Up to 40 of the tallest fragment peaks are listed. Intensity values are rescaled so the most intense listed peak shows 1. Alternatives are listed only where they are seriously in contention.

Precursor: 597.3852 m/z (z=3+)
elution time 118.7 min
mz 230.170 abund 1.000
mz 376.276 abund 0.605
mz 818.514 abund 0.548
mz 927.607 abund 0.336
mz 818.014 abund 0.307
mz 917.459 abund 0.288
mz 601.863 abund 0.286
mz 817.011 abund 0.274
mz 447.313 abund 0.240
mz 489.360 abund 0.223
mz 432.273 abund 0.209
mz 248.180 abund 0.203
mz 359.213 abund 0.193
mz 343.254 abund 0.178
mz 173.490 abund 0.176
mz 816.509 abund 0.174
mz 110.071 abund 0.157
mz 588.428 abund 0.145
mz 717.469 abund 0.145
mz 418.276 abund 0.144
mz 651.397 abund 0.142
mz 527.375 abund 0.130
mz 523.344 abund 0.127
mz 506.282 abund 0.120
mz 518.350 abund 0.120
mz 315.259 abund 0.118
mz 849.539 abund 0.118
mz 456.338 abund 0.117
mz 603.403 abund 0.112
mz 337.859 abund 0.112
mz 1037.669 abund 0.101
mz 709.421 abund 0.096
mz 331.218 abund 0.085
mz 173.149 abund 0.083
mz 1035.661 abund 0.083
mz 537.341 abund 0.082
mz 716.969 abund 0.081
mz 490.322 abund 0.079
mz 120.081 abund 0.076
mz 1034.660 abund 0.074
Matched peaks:
376.276	y1 +K[TMT6plex]
489.360	y2 +L
588.428	y3 +V
717.469	y4 +E
927.607	y6 +PI
359.213	b1 +[TMT6plex]-E
506.282	b2 +F
432.273	b3 2+ +K[TMT6plex]
537.341	b5 2+ +PI
601.863	b6 2+ +E
651.397	b7 2+ +V
331.218	a1
120.081	immonium F
230.170	tag ion
Suggested sequence: [TMT6plex]-EFK[TMT6plex]PIEVLK[TMT6plex]
Confidence: 0.99
Modifications: a TMT 6/10/11-plex tag on the N-terminus, a TMT 6/10/11-plex tag on K3 and a TMT 6/10/11-plex tag on K9 | Calculated monoisotopic mass: 1789.1322 Da | Share of listed intensity explained: 46% | Bond coverage: 7 of 8 | Observed mass: 1789.134 Da

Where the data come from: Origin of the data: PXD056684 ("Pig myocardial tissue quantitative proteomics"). The sample was obtained from Sus scrofa domesticus. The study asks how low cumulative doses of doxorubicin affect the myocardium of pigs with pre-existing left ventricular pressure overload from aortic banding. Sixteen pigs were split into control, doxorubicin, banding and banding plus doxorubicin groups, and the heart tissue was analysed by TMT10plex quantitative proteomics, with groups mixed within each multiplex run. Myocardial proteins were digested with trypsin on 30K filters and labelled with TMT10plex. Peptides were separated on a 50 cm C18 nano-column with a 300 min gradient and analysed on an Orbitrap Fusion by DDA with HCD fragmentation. Sample details: strain: Large White; material: myocardial tissue. The enzyme used for digestion was trypsin. Fragmentation was carried out by HCD, with Orbitrap Fusion as the instrument.